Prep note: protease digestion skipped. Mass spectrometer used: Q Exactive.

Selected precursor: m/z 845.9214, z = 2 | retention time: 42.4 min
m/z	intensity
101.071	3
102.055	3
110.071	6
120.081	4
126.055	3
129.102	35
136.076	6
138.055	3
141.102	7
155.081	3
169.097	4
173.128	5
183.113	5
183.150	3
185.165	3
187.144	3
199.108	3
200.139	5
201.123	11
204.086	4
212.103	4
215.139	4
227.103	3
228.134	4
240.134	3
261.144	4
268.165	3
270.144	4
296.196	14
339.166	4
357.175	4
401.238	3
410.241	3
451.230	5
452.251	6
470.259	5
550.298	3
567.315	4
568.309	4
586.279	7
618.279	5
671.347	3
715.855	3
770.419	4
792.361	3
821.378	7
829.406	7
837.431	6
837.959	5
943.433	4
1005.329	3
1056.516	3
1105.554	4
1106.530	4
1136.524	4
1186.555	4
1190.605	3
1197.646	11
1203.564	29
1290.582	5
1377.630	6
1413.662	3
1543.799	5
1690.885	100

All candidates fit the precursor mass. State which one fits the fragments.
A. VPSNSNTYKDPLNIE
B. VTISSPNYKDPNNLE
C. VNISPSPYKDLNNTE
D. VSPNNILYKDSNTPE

VTISSPNYKDPNNLE, labeled B.

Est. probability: 99%
Annotation: 102.055 (immonium E) | 136.076 (immonium Y) | 173.128 (a(2)) | 183.113 (b(2)-18) | 201.123 (b(2)) | 261.144 (y(2)) | 296.196 (b(3)-18) | 357.175 (y(3)-18) | 401.238 (b(4)) | 470.259 (b(5)-18) | 567.315 (b(6)-18) | 586.279 (y(5)) | 715.855 (b(13)(2+)) | 829.406 (y(7)) | 1105.554 (b(10)) | 1106.530 (y(9)) | 1186.555 (y(10)-17) | 1203.564 (y(10)) | 1290.582 (y(11)) | 1377.630 (y(12)) | 1413.662 (b(13)-17) | 1543.799 (b(14))